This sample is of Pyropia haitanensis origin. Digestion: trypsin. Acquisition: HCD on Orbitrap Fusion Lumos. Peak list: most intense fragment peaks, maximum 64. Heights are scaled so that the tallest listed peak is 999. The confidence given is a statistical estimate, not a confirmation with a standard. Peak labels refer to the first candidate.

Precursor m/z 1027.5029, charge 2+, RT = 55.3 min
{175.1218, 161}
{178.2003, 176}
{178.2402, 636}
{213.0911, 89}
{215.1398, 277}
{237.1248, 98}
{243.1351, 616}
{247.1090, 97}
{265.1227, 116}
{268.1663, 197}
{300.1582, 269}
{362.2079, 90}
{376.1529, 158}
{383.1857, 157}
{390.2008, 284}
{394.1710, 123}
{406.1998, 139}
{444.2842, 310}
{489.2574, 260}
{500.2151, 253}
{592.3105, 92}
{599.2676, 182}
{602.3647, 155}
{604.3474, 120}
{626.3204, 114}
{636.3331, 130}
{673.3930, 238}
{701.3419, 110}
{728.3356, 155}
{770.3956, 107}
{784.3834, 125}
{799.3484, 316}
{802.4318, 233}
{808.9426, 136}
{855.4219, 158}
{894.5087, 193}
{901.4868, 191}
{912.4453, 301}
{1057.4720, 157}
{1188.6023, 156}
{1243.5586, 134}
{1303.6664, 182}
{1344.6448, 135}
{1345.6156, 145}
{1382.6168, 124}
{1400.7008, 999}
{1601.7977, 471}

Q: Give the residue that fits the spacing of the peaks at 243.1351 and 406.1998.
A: The two peaks differ by 163.0647; this matches tyrosine (Y), residue mass 163.0633.

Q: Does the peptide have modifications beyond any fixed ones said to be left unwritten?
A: None to report.

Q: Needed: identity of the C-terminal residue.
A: Lysine, i.e. K.

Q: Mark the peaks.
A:
| m/z | ion |
|---|---|
| 390.2008 | y3 |
| 673.3930 | y6 |
| 802.4318 | y7 |
| 901.4868 | y8 |
| 1188.6023 | y11 |
| 1400.7008 | y13 |
| 243.1351 | b2 |
| 406.1998 | b3 |
| 215.1398 | a2 |
| 300.1582 | AEV internal |
| 599.2676 | PDSAEV internal |

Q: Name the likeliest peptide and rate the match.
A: IEYTFPDSAEVEALVNEK (very strong)

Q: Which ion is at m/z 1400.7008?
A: The peak at m/z 1400.7008 is assigned to y13, which represents the last 13 residues (PDSAEVEALVNEK), charge 1+.

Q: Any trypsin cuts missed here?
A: There are none.